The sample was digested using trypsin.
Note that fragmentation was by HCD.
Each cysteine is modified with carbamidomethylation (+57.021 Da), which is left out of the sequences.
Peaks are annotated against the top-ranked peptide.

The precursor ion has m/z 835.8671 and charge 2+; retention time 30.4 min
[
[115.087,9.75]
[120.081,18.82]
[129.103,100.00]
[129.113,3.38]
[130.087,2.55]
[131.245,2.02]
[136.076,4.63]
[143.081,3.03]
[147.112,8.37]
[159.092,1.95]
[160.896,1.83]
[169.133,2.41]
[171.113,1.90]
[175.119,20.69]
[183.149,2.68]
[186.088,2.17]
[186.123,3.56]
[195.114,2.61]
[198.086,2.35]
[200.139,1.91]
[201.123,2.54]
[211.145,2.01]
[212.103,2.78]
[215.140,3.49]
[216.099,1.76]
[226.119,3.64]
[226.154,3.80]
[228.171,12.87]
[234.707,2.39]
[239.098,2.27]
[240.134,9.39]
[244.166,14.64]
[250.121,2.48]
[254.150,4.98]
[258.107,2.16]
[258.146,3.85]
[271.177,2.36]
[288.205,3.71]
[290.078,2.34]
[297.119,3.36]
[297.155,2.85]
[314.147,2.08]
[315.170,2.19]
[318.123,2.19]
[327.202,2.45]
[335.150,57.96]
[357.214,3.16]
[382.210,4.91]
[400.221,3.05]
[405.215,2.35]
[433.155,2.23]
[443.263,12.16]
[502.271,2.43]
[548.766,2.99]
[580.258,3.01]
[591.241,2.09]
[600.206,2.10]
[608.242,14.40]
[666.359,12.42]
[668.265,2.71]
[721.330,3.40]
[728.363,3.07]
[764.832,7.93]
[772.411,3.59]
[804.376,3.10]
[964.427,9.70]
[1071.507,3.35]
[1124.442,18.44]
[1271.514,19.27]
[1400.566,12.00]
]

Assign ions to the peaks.
y2 335.150; y1 175.119; y10 1271.514; F immonium 120.081; y9 1124.442; y5 608.242; y11 1400.566; a1 115.087; y8 964.427; int KE-H2O 240.134; y12²⁺ 764.832; b2-NH3 254.150; b3-H2O 382.210; int KE 258.146; y6 721.330; R immonium 129.113; b3 400.221; b1 143.081; int LS 201.123; b2 271.177; int KEF 405.215; y3-NH3 433.155; y2-NH3 318.123

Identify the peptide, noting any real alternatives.
[Carbamyl]-VKEFCENLSADCR
Conf.: 99%
Other possibilities: -

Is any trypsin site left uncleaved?
1 found, after K2.